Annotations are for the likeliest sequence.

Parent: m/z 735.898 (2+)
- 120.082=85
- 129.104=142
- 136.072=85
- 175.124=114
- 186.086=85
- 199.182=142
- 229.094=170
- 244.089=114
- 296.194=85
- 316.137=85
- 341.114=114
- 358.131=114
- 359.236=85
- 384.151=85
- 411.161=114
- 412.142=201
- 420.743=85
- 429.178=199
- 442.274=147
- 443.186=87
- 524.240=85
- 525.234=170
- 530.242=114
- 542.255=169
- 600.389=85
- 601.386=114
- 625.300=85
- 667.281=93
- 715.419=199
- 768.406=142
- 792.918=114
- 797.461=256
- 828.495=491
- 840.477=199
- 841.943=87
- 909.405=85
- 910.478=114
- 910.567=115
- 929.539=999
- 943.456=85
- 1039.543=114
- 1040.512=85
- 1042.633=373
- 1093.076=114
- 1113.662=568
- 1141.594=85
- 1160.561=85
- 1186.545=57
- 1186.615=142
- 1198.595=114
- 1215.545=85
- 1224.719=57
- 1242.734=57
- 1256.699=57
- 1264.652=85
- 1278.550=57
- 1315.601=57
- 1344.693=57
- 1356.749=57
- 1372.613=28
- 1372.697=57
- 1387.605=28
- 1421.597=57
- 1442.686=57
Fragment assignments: b3+ = 229.094; b4-NH3+ = 341.114; b4+ = 358.131; y3+ = 359.236; b5-H2O+ = 411.161; b5-NH3+ = 412.142; b5+ = 429.178; b6-H2O+ = 524.240; b6-NH3+ = 525.234; b6+ = 542.255; y5+ = 600.389; b7-H2O+ = 625.300; y6+ = 715.419; y7+ = 828.495; y8+ = 929.539; y9+ = 1042.633; y10+ = 1113.662; y13+ = 1356.749
Putative peptide: NGGEAITLDQLALR, 99%
Share of listed intensity explained: 49%; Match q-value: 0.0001; Order not fixed by the main ion series: Q10-L11, A12-R14

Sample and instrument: Sample conditions: organism: Schwanniomyces etchellsii; strain: CECT 11406; material: yeast cells. Peptides were produced with trypsin as the protease. Instrument | TripleTOF 6600+.